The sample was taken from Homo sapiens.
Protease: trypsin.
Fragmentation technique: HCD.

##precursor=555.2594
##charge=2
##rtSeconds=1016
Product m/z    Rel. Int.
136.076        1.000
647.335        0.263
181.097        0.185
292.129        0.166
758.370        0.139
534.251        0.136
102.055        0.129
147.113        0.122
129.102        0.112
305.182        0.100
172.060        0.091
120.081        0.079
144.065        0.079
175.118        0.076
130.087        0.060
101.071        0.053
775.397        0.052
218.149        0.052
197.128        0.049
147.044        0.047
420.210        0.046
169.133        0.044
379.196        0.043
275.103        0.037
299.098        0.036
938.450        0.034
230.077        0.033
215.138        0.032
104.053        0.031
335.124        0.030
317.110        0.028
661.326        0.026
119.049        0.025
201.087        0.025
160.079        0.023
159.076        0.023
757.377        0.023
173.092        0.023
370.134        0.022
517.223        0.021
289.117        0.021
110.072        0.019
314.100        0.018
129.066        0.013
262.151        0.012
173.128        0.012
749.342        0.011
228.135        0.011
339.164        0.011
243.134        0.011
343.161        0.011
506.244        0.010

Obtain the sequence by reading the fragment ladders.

The precursor sits at m/z 555.2594 with charge 2+, so the neutral mass is 1108.504 Da.

Starting from water plus a proton (19.018), the y series reads from the C-terminus:
y1 147.113: +128.095 = K
y2 218.149: +71.036 = A
y3 305.182: +87.033 = S
y4 420.210: +115.028 = D
y5 534.251: +114.041 = N
y6 647.335: +113.084 = L/I
y7 775.397: +128.062 = Q
y8 938.450: +163.053 = Y
Delta (MH+ - last y): 171.06 = a mass that would fit G + N

With a proton (1.007) as the starting point, the b ladder from the N-terminus reads:
b ion 172.060: +171.053 = a mass that would fit G + N
b ion 335.124: +163.064 = Y

Putting the steps together: [171.053 Da]YQLNDSAK. This is not a full sequence. L stands for leucine or isoleucine, which have the same mass.

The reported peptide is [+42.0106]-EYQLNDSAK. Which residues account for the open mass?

[+42.0106]-E weighs 171.053, for the gap of 171.053.
Its calculated mass is 1108.504 Da, and the precursor gives 1108.504.

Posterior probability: 99%
Fragment matches: Imm-Q 101.07, Imm-E 102.06, y1-18 129.10, y1-17 130.09, Imm-Y 136.08, a1 144.07, y1 147.11, internal-SA 159.08, b1 172.06, y2 218.15, internal-LN 228.14, internal-ND 230.08, internal-YQ 292.13, y3 305.18, b2-18 317.11, b2 335.12, internal-LND 343.16, y7-18^2 379.20, y4 420.21, y5-17 517.22, y5 534.25, y6 647.34, y7-18 757.38, y7-17 758.37, y7 775.40, y8 938.45